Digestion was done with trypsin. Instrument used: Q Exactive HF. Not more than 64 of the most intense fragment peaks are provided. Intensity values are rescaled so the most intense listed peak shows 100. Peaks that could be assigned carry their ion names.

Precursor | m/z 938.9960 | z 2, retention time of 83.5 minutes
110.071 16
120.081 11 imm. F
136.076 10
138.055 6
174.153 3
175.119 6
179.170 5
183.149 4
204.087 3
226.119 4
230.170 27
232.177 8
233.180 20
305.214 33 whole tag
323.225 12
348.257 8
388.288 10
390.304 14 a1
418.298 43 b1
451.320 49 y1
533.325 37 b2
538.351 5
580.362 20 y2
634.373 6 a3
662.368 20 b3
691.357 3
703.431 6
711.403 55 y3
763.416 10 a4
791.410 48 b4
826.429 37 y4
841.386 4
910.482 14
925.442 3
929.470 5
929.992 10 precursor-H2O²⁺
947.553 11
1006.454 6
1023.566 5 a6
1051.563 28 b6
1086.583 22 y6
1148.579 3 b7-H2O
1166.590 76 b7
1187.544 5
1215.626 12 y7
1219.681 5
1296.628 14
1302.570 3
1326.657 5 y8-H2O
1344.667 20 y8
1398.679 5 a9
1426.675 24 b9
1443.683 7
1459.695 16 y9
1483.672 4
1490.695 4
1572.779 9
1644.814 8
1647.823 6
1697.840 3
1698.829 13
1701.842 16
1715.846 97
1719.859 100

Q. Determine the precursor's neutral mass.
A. The m/z less the proton mass (1.00728), all multiplied by 2, is 1875.977 Da.

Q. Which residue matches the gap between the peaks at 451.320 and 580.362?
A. Gap 129.042: glutamate (E), residue mass 129.043.

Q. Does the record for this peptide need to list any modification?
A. Yes, specifically a TMTpro tag on the N-terminus and a TMTpro tag on K10.

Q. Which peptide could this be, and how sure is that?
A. [TMTpro]-LDEEFLDMEK[TMTpro] - high, 99%

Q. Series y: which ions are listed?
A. y1, y2, y3, y4, y6, y7, y8 and y9.

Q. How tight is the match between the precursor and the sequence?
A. Taking 938.9965 as the calculated m/z, the error equals -0.6 ppm.